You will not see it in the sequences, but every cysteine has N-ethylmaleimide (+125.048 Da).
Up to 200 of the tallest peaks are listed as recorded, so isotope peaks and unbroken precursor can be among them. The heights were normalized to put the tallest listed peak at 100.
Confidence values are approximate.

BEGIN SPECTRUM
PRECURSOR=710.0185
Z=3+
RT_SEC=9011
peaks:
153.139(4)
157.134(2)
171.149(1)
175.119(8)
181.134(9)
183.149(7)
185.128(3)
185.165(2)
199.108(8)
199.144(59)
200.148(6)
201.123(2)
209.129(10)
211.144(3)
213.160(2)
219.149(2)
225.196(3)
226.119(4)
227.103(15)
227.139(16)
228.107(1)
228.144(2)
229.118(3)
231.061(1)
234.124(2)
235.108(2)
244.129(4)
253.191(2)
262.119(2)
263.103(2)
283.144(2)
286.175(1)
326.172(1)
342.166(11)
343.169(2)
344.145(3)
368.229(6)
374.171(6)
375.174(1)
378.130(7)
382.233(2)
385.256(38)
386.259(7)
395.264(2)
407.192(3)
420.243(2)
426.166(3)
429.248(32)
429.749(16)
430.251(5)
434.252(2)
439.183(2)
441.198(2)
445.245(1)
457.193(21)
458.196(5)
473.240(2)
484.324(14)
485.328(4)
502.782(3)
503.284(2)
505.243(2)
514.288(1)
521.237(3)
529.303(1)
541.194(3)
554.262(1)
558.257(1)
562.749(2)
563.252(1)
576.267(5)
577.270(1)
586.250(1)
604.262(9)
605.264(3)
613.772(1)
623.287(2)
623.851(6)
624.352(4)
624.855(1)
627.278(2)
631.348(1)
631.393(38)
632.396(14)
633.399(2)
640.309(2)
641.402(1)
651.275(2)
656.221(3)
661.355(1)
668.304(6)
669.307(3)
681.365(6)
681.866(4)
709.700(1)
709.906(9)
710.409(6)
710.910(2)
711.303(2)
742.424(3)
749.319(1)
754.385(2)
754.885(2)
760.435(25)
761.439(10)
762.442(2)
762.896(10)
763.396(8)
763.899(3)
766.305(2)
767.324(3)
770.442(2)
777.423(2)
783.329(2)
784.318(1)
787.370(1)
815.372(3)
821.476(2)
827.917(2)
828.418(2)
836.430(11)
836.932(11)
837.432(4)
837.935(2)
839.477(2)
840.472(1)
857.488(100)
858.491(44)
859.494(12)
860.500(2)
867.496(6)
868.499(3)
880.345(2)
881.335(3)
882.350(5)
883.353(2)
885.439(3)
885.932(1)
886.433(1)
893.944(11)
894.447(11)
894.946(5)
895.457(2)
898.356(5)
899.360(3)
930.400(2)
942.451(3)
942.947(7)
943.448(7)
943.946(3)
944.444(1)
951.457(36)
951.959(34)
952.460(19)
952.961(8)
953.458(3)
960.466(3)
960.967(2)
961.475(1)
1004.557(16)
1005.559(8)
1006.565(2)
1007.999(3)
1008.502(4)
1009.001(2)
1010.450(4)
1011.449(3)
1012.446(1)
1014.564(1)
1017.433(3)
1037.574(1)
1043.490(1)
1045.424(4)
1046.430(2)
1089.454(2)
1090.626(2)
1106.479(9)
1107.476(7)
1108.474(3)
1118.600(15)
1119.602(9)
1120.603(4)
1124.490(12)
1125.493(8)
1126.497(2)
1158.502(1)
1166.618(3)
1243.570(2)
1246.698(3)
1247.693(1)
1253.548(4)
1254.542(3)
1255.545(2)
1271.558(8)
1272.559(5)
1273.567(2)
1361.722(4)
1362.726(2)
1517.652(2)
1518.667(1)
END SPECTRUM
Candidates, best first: {"[+42.0106]-ALDDFYDKNFPEFVPLR": "likely, 80%", "another sequence or form": "unlikely, 20%"}
Neutral mass: 2127.034 Da
Explained peaks: 175.119: y1; 385.256: y3; 484.324: y4; 631.393: y5; 760.435: y6; 857.488: y7; 429.248: y7^2+; 1004.557: y8; 502.782: y8^2+; 1118.600: y9; 1246.698: y10; 623.851: y10^2+; 1361.722: y11; 681.365: y11^2+; 762.896: y12^2+; 836.430: y13^2+; 893.944: y14^2+; 951.457: y15^2+; 1007.999: y16^2+; 227.139: b2; 342.166: b3; 457.193: b4; 604.262: b5; 767.324: b6; 882.350: b7; 1010.450: b8; 1124.490: b9; 562.749: b9^2+; 1271.558: b10; 368.229: y3-NH3; 742.424: y6-H2O; 839.477: y7-H2O; 420.243: y7-H2O^2+; 754.385: y12-NH3^2+; 827.917: y13-NH3^2+; 885.439: y14-NH3^2+; 942.451: y15-H2O^2+; 942.947: y15-NH3^2+; 209.129: b2-H2O; 439.183: b4-H2O; 586.250: b5-H2O; 1106.479: b9-H2O; 1253.548: b10-H2O; 627.278: b10-H2O^2+; 199.144: a2; 576.267: a5; 1243.570: a10; 183.149: internal PL-CO; 199.108: internal PE-CO; 201.123: internal LD-CO; 211.144: internal PL; 227.103: internal PE; 229.118: internal LD; 231.061: internal DD; 234.124: internal NF-CO; 235.108: internal DF-CO; 244.129: internal DK; 262.119: internal NF; 263.103: internal DF; 344.145: internal LDD; 374.171: internal FPE; 378.130: internal DDF; 407.192: internal YDK; 426.166: internal DFY; 473.240: internal PEFV; 505.243: internal DKNF; 521.237: internal YDKN; 541.194: internal DDFY; 554.262: internal FYDK; 200.148: a2 isotope; 228.107: internal PE isotope; 228.144: b2 isotope; 343.169: b3 isotope; 375.174: internal FPE isotope; 386.259: y3 isotope; 429.749: y7^2+ isotope; 430.251: y7^2+ 2nd isotope; 458.196: b4 isotope; 485.328: y4 isotope; 503.284: y8^2+ isotope; 563.252: b9^2+ isotope; 577.270: a5 isotope; 605.264: b5 isotope; 624.352: y10^2+ isotope; 624.855: y10^2+ 2nd isotope; 632.396: y5 isotope; 633.399: y5 2nd isotope; 681.866: y11^2+ isotope; 754.885: y12-NH3^2+ isotope; 761.439: y6 isotope; 762.442: y6 2nd isotope; 763.396: y12^2+ isotope; 763.899: y12^2+ 2nd isotope; 828.418: y13-NH3^2+ isotope; 836.932: y13^2+ isotope; 837.432: y13^2+ 2nd isotope; 837.935: y13^2+ 3rd isotope; 858.491: y7 isotope; 859.494: y7 2nd isotope; 860.500: y7 3rd isotope; 883.353: b7 isotope; 885.932: y14-NH3^2+ isotope; 886.433: y14-NH3^2+ 2nd isotope; 894.447: y14^2+ isotope; 894.946: y14^2+ 2nd isotope; 943.448: y15-NH3^2+ isotope; 943.946: y15-NH3^2+ 2nd isotope; 944.444: y15-NH3^2+ 3rd isotope; 951.959: y15^2+ isotope; 952.460: y15^2+ 2nd isotope; 952.961: y15^2+ 3rd isotope; 1005.559: y8 isotope; 1006.565: y8 2nd isotope; 1008.502: y16^2+ isotope; 1009.001: y16^2+ 2nd isotope; 1011.449: b8 isotope; 1012.446: b8 2nd isotope; 1107.476: b9-H2O isotope; 1108.474: b9-H2O 2nd isotope; 1119.602: y9 isotope; 1120.603: y9 2nd isotope; 1125.493: b9 isotope; 1126.497: b9 2nd isotope; 1247.693: y10 isotope; 1254.542: b10-H2O isotope; 1255.545: b10-H2O 2nd isotope; 1272.559: b10 isotope; 1273.567: b10 2nd isotope; 1362.726: y11 isotope

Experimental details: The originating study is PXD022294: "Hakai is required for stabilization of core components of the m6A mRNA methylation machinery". Species: Drosophila melanogaster. Sample conditions: strain: S2R+; material: cells; silac mix: Hakai knockdown (heavy) vs lacZ control knockdown (light), forward. Digestion: trypsin. Fragmentation was carried out by HCD, with Q Exactive Plus as the instrument.